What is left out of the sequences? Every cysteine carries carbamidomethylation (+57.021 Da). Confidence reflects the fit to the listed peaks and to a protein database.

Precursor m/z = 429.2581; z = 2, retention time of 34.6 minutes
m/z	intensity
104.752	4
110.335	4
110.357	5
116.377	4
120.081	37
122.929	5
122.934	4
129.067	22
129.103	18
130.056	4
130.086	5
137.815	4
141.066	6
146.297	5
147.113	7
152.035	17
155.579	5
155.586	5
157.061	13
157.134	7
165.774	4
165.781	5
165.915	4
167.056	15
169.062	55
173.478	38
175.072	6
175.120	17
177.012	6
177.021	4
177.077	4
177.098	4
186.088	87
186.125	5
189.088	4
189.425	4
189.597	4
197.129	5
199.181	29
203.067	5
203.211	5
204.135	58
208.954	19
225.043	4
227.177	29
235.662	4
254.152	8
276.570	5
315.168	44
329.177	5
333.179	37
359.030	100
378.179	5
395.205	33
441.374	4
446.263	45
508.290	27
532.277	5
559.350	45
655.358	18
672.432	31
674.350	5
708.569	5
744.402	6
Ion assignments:
  147.11 y1 +K
  204.14 y2 +G
  333.18 y3 +E
  446.26 y4 +L
  559.35 y5 +L
  672.43 y6 +I
  186.09 b2 +GQ
  129.10 y1-H2O
  130.09 y1-NH3
  186.13 y2-H2O
  315.17 y3-H2O
  169.06 b2-NH3
  199.18 int IL-CO
  227.18 int IL
Candidate: GQILLEGK [99%]
Formula: C38H68N10O12 | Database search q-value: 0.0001 | Protein: Amino acid ABC transporter, ATP-binding protein (DVU_2343, Q729K7) | Position in protein: 58-65 | Organism: Nitratidesulfovibrio vulgaris | Residues whose order the peaks leave open: G1-Q2

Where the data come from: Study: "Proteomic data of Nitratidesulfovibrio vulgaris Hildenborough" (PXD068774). The origin of the sample is Nitratidesulfovibrio vulgaris str. Hildenborough. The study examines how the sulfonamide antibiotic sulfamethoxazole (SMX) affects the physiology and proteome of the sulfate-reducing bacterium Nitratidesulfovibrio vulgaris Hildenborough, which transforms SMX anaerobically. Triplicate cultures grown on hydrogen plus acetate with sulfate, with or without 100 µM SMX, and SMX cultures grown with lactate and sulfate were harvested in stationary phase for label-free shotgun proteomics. The sample: strain: Hildenborough DSM 644; material: whole cell pellet; treatment: no sulfamethoxazole; dose: 0 µM; medium: hydrogen, acetate, sulfate; time: day 31, late stationary phase; extract: tryptic digest of crude extract. The protease used was trypsin. Data were collected with HCD fragmentation on Orbitrap Fusion.